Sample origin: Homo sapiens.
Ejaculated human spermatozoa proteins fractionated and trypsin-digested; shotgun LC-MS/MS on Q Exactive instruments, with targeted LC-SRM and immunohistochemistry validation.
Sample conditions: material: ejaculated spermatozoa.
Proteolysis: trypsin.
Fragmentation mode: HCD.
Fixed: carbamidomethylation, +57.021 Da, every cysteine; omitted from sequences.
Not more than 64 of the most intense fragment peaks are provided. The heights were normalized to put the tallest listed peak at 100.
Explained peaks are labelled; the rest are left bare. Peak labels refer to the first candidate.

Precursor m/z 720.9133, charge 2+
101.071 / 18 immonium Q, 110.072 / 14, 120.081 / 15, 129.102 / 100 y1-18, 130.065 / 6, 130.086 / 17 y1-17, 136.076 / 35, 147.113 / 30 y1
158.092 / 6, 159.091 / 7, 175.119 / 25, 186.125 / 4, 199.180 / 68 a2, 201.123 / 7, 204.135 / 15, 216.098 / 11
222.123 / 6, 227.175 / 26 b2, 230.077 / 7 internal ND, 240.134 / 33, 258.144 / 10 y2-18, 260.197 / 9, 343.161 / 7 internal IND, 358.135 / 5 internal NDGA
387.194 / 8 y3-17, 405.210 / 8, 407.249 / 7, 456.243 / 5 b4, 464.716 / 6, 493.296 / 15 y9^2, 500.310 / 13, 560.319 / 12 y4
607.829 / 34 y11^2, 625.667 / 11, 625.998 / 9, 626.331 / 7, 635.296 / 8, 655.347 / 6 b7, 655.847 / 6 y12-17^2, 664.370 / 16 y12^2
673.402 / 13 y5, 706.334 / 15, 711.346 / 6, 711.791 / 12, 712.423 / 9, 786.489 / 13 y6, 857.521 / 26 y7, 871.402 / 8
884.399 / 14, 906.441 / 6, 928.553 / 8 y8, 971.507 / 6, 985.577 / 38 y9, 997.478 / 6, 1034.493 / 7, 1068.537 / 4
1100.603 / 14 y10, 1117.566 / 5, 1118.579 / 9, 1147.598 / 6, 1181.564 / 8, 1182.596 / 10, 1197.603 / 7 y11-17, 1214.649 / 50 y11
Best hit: IINDGAAILRQEK
Confidence: 99%
Other candidates: -
Modifications: none | Elemental formula: C62H109N19O20 | Theoretical neutral mass: 1439.8096 Da | Share of listed intensity explained: 59% | Cleavages seen: 10 of 12 | From protein: Serine/threonine-protein phosphatase 2B catalytic subunit gamma isoform (PPP3CC, P48454) | Residues: 60-72 | Taxon: Homo sapiens | Neutral mass: 1439.812 Da | Residues whose order the peaks leave open: R10-E12